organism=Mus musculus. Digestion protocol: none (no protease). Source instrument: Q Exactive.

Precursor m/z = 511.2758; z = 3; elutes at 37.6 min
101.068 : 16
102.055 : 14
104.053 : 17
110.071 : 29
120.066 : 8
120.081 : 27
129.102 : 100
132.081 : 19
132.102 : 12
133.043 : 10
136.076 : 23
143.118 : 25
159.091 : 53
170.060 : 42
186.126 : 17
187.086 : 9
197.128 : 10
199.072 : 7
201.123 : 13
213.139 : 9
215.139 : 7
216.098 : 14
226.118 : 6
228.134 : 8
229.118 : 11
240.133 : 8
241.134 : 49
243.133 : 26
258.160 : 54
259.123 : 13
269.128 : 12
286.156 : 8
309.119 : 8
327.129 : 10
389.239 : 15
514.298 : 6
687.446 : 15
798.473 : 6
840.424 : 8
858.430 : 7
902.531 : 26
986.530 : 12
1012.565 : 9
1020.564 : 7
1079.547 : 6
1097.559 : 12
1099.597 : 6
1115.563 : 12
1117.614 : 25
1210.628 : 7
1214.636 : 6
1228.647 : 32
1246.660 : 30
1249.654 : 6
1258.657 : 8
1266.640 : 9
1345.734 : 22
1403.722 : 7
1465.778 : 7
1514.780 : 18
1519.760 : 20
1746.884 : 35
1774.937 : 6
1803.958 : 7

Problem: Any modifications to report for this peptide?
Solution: No, nothing to report.

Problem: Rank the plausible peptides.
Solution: WVESQSQGKIKEL, 99%

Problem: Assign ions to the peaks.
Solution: 102.055 imm E, 132.102 y1, 159.091 imm W, 243.133 y2-H2O, 258.160 a2, 286.156 b2, 389.239 y3, 687.446 y6, 798.473 y7-NH3, 902.531 y8, 1099.597 y10-H2O, 1117.614 y10, 1228.647 y11-H2O, 1246.660 y11, 1345.734 y12